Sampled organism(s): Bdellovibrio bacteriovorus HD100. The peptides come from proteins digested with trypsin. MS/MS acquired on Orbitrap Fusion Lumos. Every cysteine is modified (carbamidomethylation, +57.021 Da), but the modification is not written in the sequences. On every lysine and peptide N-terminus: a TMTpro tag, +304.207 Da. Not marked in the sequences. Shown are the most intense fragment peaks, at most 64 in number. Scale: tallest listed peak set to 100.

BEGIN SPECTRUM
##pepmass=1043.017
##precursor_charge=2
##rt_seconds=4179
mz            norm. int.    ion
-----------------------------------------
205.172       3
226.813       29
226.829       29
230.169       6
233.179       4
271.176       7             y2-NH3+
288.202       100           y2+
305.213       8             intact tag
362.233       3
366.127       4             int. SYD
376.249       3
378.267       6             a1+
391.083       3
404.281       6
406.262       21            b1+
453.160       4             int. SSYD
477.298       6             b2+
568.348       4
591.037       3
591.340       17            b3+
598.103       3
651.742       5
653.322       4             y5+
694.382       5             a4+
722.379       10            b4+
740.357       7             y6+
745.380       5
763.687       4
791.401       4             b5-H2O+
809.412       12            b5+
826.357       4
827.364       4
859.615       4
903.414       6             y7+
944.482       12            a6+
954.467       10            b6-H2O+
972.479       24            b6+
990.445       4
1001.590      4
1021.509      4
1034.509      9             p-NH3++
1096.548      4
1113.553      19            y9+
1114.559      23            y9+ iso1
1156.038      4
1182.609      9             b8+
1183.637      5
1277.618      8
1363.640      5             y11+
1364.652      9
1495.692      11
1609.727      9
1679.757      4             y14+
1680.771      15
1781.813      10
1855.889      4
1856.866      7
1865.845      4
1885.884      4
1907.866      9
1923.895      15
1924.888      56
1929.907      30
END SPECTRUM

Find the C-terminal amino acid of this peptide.
It is arginine (R).

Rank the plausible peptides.
TANMSYPIYSSYDIR
Reliability: 99%